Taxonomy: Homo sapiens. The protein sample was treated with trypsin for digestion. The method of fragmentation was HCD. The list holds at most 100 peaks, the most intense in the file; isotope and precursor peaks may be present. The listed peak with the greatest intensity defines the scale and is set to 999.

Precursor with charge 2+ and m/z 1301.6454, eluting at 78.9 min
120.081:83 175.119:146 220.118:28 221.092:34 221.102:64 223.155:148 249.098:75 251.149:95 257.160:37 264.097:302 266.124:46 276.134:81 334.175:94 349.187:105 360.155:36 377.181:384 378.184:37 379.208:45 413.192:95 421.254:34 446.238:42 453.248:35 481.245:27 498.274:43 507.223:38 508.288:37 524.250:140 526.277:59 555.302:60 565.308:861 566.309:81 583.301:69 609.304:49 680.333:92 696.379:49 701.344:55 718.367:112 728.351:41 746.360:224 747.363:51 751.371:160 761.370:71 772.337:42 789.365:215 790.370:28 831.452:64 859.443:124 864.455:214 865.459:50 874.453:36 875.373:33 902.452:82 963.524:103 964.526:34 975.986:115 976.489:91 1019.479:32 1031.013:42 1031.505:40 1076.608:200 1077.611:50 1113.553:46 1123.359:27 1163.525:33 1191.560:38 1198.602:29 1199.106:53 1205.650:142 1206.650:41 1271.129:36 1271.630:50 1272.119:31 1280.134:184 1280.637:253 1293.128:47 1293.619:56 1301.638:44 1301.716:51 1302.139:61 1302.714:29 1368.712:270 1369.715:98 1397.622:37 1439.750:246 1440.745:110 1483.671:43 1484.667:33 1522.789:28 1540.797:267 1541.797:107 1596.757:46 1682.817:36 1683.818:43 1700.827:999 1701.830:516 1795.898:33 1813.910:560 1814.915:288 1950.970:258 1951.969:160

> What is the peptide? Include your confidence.
(carb)-YGLFQHIC(cam)TAYELVLADGSFVR (very strong, 99%)

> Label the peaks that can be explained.
y1 (175.119); y3 (421.254); y4 (508.288); y5 (565.308); y6 (680.333); y7 (751.371); y8 (864.455); y9 (963.524); y10 (1076.608); y11 (1205.650); y12 (1368.712); y13 (1439.750); y14 (1540.797); y15 (1700.827); y16 (1813.910); y17 (1950.970); y17++ (975.986); y19++ (1113.553); y21++ (1198.602); b2 (264.097); b3 (377.181); b4 (524.250); b6 (789.365); b7 (902.452); b9 (1163.525); b11 (1397.622); b17++ (1019.479); y2-NH3 (257.160); y14-H2O (1522.789); y15-H2O (1682.817); y16-H2O (1795.898); y18-H2O++ (1031.013); b6-NH3 (772.337); a3 (349.187); a6 (761.370); a7 (874.453); precursor-NH3++ (1293.128); precursor++ (1301.638); HI-CO internal (223.155); HI internal (251.149); QH internal (266.124); FQ internal (276.134); SFV internal (334.175); QHI internal (379.208); FQH internal (413.192); GLFQ internal (446.238); LFQH internal (526.277); imm F (120.081); b3 13C (378.184); y5 13C (566.309); b6 13C (790.370); y8 13C (865.459); y9 13C (964.526); y17++ 13C (976.489); y10 13C (1077.611); y21++ 13C (1199.106); y11 13C (1206.650); precursor-NH3++ 13C (1293.619); precursor++ 13C (1302.139); y12 13C (1369.715); y13 13C (1440.745); y14 13C (1541.797); y15-H2O 13C (1683.818); y15 13C (1701.830); y16 13C (1814.915); y17 13C (1951.969)

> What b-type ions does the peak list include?
b2, b3, b4, b6, b7, b9, b11 and b17.

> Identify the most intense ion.
m/z 1700.827 is assigned as y15, that is, the last 15 residues (CTAYELVLADGSFVR), charge 1+.

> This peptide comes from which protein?
Delta(24)-sterol reductase (DHCR24, Q15392), residues 180 to 201.

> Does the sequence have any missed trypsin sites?
The peptide contains none.